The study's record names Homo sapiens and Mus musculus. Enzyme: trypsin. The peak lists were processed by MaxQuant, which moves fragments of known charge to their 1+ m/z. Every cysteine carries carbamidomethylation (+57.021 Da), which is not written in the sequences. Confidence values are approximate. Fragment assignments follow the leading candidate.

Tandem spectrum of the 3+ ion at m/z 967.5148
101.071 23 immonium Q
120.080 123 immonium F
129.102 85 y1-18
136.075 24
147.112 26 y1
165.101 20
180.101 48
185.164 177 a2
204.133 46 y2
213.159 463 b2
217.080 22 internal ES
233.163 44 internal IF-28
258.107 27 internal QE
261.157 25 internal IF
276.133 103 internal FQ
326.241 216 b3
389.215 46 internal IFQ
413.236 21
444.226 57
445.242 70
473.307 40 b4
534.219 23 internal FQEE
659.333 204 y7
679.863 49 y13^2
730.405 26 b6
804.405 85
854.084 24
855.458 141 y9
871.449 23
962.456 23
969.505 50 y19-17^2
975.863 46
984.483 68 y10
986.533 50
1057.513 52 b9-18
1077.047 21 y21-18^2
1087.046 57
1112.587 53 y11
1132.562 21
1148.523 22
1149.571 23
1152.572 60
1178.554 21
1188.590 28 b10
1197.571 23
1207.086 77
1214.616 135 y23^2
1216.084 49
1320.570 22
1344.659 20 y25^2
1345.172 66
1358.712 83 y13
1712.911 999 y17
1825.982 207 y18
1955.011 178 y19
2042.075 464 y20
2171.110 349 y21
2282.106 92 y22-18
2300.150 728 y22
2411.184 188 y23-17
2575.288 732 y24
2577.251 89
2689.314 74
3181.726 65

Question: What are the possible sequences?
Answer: VLIFQEESEIPASVFVKEPVPSAAEGK, 99%

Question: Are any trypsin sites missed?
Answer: missed=1; after K17.

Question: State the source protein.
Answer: Caveolae-associated protein 2 (Cavin2, Q63918, Mus musculus), residues 157 to 183.

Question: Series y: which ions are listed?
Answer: y1, y2, y7, y9, y10, y11, y13, y17, y18, y19, y20, y21, y22, y23, y24 and y25.